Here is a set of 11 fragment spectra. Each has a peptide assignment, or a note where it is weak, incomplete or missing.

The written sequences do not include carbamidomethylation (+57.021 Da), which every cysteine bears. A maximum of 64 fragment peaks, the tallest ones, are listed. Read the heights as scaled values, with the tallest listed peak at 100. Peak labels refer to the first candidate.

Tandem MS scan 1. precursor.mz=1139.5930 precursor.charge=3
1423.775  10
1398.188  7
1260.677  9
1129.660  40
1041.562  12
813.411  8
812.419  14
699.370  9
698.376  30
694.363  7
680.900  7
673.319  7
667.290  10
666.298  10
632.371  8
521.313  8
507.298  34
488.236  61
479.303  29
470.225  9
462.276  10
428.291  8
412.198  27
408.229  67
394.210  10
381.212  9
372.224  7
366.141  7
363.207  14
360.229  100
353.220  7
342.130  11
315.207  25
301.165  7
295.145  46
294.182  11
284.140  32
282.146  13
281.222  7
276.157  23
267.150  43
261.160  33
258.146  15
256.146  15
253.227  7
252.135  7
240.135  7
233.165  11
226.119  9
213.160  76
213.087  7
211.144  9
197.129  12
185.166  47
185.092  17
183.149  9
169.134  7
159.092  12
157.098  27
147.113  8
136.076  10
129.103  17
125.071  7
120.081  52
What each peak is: nothing assigned
Putative peptide: unknown
Precursor neutral mass: 3415.757 Da

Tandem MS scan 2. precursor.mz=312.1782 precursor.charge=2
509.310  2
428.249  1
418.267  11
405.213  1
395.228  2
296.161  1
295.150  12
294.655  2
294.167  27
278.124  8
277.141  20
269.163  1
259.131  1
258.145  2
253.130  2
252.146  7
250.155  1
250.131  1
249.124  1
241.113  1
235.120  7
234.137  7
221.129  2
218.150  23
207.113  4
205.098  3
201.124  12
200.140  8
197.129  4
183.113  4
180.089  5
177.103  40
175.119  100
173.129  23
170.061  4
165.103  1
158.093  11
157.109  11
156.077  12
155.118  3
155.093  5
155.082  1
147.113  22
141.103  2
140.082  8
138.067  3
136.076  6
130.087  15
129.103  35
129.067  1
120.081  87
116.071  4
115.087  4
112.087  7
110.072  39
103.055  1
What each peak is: nothing assigned
Putative peptide: unknown
Precursor neutral mass: 622.342 Da

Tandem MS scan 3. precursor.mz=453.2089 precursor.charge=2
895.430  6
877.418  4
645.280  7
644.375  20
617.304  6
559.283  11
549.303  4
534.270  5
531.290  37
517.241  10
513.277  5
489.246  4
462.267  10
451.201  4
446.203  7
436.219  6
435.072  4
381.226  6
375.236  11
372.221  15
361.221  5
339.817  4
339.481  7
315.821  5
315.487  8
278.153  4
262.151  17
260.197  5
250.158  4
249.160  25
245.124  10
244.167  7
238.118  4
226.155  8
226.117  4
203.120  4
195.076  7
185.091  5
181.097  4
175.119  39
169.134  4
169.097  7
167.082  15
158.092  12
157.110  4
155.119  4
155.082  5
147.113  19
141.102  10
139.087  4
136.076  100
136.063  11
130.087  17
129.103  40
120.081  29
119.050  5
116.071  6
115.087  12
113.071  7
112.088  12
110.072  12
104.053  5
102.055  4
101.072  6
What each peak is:
  175.119 y1
  262.151 y2
  361.221 y3
  462.267 y4
  157.110 y1-H2O
  158.092 y1-NH3
  245.124 y2-NH3
  531.290 y5-H3PO4
  644.375 y6-H3PO4
  249.160 a2
  112.088 imm R-NH3
  136.076 imm Y
Putative peptide: YLS(ph)TVSR
Match confidence: 98%
Theoretical neutral mass: 904.4055 Da
Backbone bonds with an ion: 4 of 6
Precursor neutral mass: 904.403 Da
Order taken from the database: Y1-S3

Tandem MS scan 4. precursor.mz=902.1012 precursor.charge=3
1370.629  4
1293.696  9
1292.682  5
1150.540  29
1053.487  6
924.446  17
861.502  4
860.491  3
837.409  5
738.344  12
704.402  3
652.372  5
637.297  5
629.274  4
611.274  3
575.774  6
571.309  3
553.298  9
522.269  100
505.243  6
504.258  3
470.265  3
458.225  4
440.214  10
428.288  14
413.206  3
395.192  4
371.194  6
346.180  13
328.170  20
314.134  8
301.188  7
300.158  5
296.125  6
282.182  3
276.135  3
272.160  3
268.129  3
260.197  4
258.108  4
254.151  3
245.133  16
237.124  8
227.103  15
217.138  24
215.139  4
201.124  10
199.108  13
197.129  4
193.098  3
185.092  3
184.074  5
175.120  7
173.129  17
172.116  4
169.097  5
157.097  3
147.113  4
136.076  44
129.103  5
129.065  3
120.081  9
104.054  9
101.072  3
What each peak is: nothing assigned
Putative peptide: none found
Precursor neutral mass: 2703.282 Da

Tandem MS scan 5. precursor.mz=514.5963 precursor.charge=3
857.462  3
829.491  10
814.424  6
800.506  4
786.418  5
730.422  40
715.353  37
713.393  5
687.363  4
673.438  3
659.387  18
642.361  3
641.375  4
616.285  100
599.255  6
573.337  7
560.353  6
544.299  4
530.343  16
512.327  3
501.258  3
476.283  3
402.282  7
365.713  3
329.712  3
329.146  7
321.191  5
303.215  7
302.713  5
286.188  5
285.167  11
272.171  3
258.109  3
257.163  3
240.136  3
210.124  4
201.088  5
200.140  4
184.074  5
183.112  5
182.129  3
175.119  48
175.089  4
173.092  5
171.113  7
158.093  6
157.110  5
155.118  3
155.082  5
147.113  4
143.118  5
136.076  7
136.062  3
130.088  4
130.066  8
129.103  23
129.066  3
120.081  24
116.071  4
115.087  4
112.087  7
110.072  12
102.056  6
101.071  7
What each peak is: nothing assigned
Putative peptide: no confident match
Precursor neutral mass: 1540.767 Da

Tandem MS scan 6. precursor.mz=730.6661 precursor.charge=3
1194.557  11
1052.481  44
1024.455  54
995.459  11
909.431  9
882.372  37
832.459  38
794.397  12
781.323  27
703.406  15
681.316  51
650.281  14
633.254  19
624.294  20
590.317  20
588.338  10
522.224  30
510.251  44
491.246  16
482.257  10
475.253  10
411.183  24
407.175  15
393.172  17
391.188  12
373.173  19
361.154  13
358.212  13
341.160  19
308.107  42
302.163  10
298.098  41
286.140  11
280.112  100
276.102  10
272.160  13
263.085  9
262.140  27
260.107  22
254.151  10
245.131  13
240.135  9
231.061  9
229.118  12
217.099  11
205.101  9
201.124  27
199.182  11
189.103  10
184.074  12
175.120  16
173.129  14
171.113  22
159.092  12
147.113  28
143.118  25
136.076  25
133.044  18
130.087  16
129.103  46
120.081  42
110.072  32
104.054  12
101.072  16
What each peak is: nothing assigned
Putative peptide: no reliable match
Precursor neutral mass: 2188.976 Da

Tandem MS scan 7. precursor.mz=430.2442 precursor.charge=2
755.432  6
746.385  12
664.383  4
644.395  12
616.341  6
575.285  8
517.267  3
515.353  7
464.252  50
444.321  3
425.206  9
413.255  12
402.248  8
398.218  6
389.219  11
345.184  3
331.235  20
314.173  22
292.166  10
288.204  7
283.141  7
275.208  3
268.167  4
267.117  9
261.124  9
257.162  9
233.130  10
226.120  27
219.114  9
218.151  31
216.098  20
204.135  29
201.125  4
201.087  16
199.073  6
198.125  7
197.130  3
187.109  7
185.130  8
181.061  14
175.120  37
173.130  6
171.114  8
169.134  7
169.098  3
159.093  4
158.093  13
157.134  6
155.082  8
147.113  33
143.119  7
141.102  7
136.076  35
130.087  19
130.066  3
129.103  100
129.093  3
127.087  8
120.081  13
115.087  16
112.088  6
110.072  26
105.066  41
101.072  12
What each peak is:
  147.113 y1
  218.151 y2
  331.235 y3
  444.321 y4
  515.353 y5
  644.395 y6
  216.098 b2
  129.103 y1-H2O
  130.087 y1-NH3
  201.125 y2-NH3
  755.432 y7-NH3
  199.073 b2-NH3
  101.072 imm Q
Putative peptide: SQEAIIAK
Match confidence: 90%
Theoretical neutral mass: 858.4811 Da
Backbone bonds with an ion: 6 of 7
Precursor neutral mass: 858.474 Da
Order taken from the database: S1-Q2

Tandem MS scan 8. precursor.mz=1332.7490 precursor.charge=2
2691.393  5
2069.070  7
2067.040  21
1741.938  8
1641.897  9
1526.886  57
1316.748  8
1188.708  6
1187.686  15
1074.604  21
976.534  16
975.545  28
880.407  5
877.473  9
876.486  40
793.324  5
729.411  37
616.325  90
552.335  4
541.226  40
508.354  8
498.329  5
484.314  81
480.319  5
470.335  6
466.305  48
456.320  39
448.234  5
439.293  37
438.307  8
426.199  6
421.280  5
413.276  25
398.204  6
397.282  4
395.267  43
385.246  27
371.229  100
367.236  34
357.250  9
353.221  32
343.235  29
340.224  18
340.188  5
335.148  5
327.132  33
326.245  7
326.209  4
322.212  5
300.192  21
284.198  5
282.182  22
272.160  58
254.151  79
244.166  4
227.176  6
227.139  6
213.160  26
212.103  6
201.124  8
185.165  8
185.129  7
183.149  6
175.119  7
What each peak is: nothing assigned
Putative peptide: not identified
Precursor neutral mass: 2663.483 Da

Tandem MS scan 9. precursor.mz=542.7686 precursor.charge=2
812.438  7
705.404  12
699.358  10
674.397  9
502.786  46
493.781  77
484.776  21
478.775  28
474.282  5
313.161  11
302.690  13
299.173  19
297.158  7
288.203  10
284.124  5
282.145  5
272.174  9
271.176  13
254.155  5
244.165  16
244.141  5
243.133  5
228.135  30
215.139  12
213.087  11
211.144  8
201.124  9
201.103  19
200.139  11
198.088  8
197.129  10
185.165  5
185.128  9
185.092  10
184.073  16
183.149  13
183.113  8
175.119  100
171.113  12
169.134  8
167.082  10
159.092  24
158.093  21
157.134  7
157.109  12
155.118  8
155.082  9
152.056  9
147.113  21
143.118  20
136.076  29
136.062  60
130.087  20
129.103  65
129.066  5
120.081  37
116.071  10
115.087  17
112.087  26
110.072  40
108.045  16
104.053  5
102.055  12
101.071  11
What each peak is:
  175.119 y1
  288.203 y2
  474.282 y3
  674.397 y5
  244.141 b2
  157.109 y1-H2O
  158.093 y1-NH3
  271.176 y2-NH3
  313.161 b3-H3PO4
  699.358 b6-H3PO4
  812.438 b7-H3PO4
  493.781 precursor-H3PO4++
  112.087 imm R-NH3
  159.092 imm W
Putative peptide: RSS(ph)SLWIR
Match confidence: 85%
Theoretical neutral mass: 1083.5226 Da
Backbone bonds with an ion: 5 of 7
Precursor neutral mass: 1083.523 Da
Order taken from the database: R1-S2, S4-L5

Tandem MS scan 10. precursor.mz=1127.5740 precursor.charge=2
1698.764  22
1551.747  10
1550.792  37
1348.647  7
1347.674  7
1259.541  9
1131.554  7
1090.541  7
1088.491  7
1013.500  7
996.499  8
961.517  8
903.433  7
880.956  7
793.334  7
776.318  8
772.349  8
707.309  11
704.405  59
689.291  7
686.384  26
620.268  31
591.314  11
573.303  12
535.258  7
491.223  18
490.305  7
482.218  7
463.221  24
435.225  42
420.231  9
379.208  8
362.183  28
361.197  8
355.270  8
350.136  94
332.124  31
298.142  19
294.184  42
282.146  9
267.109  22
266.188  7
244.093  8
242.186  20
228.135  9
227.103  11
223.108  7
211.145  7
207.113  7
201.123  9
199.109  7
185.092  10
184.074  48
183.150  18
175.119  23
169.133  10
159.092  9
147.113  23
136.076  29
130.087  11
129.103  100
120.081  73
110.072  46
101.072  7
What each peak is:
  147.113 y1
  420.231 y3
  535.258 y4
  1550.792 y13
  350.136 b3
  463.221 b4
  591.314 b5
  704.405 b6
  129.103 y1-H2O
  130.087 y1-NH3
  242.186 y2-H2O
  332.124 b3-H2O
  573.303 b5-H2O
  686.384 b6-H2O
  207.113 a2
  435.225 a4
  298.142 int. PEA
  355.270 int. LKI
  120.081 imm F
  136.076 imm Y
Putative peptide: FSDLKIPEAYESLILDCLK
Match confidence: 80%
Precursor neutral mass: 2253.133 Da

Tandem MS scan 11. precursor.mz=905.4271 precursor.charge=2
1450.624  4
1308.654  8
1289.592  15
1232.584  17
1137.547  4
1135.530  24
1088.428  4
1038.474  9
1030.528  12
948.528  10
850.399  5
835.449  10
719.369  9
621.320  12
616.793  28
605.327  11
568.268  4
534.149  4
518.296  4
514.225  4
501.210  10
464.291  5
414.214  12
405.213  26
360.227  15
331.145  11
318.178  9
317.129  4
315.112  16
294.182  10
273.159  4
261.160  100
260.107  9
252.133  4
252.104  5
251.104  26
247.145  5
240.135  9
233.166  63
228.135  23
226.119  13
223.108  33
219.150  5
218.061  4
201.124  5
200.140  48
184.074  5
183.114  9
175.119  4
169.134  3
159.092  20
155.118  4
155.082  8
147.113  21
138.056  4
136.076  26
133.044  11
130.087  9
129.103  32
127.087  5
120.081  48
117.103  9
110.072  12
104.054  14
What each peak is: nothing assigned
Putative peptide: unknown
Precursor neutral mass: 1808.840 Da

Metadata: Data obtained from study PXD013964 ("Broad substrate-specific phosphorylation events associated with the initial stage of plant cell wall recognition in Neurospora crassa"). The biological source of the sample is Neurospora crassa. Proteins were proteolysed with trypsin. Mass spectrometer: Q Exactive.